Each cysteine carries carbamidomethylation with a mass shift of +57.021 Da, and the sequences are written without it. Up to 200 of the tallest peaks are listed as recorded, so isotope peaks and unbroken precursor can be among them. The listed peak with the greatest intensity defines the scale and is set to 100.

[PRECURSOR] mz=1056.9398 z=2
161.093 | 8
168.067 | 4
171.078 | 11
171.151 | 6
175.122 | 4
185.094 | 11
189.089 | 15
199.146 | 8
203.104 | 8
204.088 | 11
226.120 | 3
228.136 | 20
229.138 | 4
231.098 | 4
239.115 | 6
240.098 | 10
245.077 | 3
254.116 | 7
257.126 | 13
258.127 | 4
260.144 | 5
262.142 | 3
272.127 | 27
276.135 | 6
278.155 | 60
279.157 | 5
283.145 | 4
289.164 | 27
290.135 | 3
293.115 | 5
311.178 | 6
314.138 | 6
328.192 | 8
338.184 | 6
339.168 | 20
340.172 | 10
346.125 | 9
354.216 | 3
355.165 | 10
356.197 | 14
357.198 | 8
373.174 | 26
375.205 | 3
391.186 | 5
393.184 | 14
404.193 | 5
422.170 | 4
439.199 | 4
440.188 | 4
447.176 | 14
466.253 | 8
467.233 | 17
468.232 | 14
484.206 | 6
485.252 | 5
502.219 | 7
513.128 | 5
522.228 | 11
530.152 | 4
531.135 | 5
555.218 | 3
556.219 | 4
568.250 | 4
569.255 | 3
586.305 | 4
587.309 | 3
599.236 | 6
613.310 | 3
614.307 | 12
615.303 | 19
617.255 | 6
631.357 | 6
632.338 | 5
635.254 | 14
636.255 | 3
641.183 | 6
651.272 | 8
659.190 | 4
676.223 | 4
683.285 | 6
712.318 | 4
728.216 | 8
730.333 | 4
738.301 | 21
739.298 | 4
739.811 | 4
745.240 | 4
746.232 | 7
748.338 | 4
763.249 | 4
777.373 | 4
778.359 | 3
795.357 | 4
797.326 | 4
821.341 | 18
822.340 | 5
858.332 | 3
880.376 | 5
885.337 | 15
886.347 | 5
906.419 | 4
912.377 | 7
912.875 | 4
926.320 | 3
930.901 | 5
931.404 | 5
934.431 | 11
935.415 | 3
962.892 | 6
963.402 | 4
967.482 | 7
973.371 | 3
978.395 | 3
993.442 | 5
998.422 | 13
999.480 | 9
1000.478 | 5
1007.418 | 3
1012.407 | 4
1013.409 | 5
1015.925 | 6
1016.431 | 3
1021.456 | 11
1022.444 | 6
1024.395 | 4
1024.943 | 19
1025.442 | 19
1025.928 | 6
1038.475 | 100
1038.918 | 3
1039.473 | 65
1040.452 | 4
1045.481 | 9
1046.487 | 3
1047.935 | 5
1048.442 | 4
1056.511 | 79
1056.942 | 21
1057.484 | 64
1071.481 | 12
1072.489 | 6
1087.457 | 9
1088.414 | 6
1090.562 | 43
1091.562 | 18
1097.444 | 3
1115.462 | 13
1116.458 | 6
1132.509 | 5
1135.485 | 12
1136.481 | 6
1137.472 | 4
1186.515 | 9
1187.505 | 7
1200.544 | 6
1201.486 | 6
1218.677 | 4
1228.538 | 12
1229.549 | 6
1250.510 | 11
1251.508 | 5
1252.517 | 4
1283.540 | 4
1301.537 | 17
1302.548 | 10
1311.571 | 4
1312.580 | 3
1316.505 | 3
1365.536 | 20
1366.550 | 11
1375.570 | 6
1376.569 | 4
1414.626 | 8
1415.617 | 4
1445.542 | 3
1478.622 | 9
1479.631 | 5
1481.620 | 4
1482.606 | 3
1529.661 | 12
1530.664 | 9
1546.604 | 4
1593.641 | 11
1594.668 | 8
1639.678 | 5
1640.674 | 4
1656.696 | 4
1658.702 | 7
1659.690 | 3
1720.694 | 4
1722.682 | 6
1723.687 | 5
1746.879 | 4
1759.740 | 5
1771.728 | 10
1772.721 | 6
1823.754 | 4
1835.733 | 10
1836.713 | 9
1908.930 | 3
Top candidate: STTTEDIDDHLM[+15.9949]SEEDMK 99%
Modifications: oxidation on M12
Theoretical neutral mass: 2111.8511 Da
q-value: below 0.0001
Order not shown by the fragments: M17-K18
Matched peaks: 278.16 = y2, 393.18 = y3, 522.23 = y4, 651.27 = y5, 738.30 = y6, 885.34 = y7, 998.42 = y8, 1135.49 = y9, 568.25 = y9^2, 1250.51 = y10, 1365.54 = y11, 683.29 = y11^2, 1478.62 = y12, 739.81 = y12^2, 1593.64 = y13, 797.33 = y13^2, 1722.68 = y14, 1823.75 = y15, 912.38 = y15^2, 962.89 = y16^2, 1013.41 = y17^2, 189.09 = b2, 290.14 = b3, 391.19 = b4, 635.25 = b6, 748.34 = b7, 978.40 = b9, 1115.46 = b10, 1228.54 = b11, 1375.57 = b12, 1720.69 = b15, 1835.73 = b16, 260.14 = y2-H2O, 821.34 = y7-CH4SO, 1071.48 = y9-CH4SO, 1186.52 = y10-CH4SO, 1301.54 = y11-CH4SO, 1414.63 = y12-CH4SO, 1529.66 = y13-CH4SO, 1658.70 = y14-CH4SO, 1759.74 = y15-CH4SO, 880.38 = y15-CH4SO^2, 930.90 = y16-CH4SO^2, 171.08 = b2-H2O, 272.13 = b3-H2O, 373.17 = b4-H2O, 502.22 = b5-H2O, 617.26 = b6-H2O, 730.33 = b7-H2O, 1097.44 = b10-H2O, 1311.57 = b12-CH4SO, 1656.70 = b15-CH4SO, 1771.73 = b16-CH4SO, 161.09 = a2, 262.14 = a3, 1087.46 = a10, 1200.54 = a11, 1024.94 = p-CH4SO^2, 1047.94 = p-H2O^2, 1056.94 = p^2, 346.13 = int(TED), 447.18 = int(TTED), 279.16 = y2 M+1, 636.26 = b6 M+1, 739.30 = y6 M+1, 822.34 = y7-CH4SO M+1, 886.35 = y7 M+1, 912.88 = y15^2 M+1, 931.40 = y16-CH4SO^2 M+1, 963.40 = y16^2 M+1, 1025.44 = p-CH4SO^2 M+1, 1048.44 = p-H2O^2 M+1, 1072.49 = y9-CH4SO M+1, 1116.46 = b10 M+1, 1136.48 = y9 M+1, 1229.55 = b11 M+1, 1251.51 = y10 M+1, 1252.52 = y10 M+2, 1302.55 = y11-CH4SO M+1, 1312.58 = b12-CH4SO M+1, 1366.55 = y11 M+1, 1376.57 = b12 M+1, 1479.63 = y12 M+1, 1530.66 = y13-CH4SO M+1, 1723.69 = y14 M+1, 1772.72 = b16-CH4SO M+1

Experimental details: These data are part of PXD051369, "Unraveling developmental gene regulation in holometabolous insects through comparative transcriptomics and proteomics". Taxon: Bombyx mori. Recorded for this sample: material: whole animal; time: egg, freshly laid (white); stage: egg. Protease: trypsin. Spectra were recorded on Orbitrap Exploris 480 using HCD fragmentation.